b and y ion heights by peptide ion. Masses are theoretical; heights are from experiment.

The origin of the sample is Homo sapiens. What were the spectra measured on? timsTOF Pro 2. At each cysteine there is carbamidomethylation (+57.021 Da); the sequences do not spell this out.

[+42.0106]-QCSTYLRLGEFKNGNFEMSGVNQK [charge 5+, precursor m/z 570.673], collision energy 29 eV
389.214 90 y3
561.274 67 b9^2+
577.269 40 y10^2+
699.330 35 b11^2+
726.849 100 y13^2+
763.377 36 y7
763.377 34 b12^2+
864.904 63 y15^2+
893.415 18 y16^2+

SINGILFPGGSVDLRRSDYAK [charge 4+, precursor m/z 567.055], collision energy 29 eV
485.272 35 b5
504.783 38 y8^2+
562.296 7 y9^2+
598.356 32 b6
611.831 44 y10^2+
712.368 32 y13^2+
739.373 30 y6
760.894 100 y14^2+
834.429 44 y15^2+
842.477 28 b8
890.971 28 y16^2+
895.474 28 y7
899.499 36 b9
947.513 22 y17^2+
1008.559 7 y8
1024.532 7 b19^2+

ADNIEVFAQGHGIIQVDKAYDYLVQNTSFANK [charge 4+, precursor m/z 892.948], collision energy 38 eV
301.114 85 b3
543.241 78 b5
566.293 70 y5
620.291 93 b12^2+
667.341 88 y6
781.384 45 y7
909.442 49 y8
1008.511 66 y9
1052.521 100 y18^2+
1121.595 44 y10

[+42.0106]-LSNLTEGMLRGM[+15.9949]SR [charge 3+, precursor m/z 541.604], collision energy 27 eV
368.200 64 y6^2+
433.720 41 y7^2+
466.208 36 y4
577.276 100 y10^2+
579.303 74 b10^2+
622.309 72 y5
735.393 39 y6
757.373 86 b7
866.434 35 y7
888.413 50 b8

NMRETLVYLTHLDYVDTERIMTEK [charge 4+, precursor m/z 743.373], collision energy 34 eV
377.203 42 y3
422.721 66 b7^2+
504.253 35 b8^2+
504.263 100 y8^2+
508.244 26 y4
611.311 54 y10^2+
611.318 47 b10^2+
621.328 11 y5
632.282 41 b5
679.848 67 b11^2+
692.842 36 y11^2+
736.390 45 b12^2+
745.366 57 b6
750.356 26 y12^2+
777.429 33 y6
793.903 32 b13^2+
806.898 75 y13^2+
844.435 45 b7
875.427 63 y14^2+
875.435 47 b14^2+
906.471 52 y7
924.969 32 b15^2+
925.951 76 y15^2+
982.483 59 b16^2+
982.493 50 y16^2+
1007.498 19 b8
1007.519 30 y8
1064.025 39 y17^2+
1097.528 45 b18^2+
1113.559 34 y18^2+
1120.582 29 b9
1122.546 21 y9
1221.614 24 y10
1221.630 50 b10
1499.705 24 y12